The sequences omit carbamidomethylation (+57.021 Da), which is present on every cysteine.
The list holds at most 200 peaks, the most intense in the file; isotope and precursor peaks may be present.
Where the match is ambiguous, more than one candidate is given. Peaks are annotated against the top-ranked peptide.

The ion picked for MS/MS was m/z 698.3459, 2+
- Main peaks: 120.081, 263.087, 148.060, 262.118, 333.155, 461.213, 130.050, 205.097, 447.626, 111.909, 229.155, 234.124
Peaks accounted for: 148.060 [y1], 263.087 [y2], 262.118 [b2], 333.155 [b3], 461.213 [b4], 130.050 [y1-H2O], 234.124 [a2], 205.097 [internal-GF], 120.081 [immonium F]
First choice: NFAQILGFEIDE (0.85)
Modifications: none
Precursor mass error: +3.9 ppm
Matched intensity: 82%
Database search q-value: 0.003
Protein: DUF1817 domain-containing protein (Synpcc7942_1106, Q31P83)
Position in protein: 139-150
Species: Synechococcus elongatus
Specificity: one end was not made by the enzyme
Residues whose order the peaks leave open: N1-F2, I5-I10

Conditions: The sample material stems from Synechococcus elongatus PCC 7942 = FACHB-805. Recorded for this sample: strain: PCC 7942; material: isolated thylakoid membranes; genotype: wild type; medium: BG11; treatment: growth light (40 µmol photons m-2 s-1); time: 14 days. Proteins were subjected to digestion with trypsin. The instrument used was Q Exactive.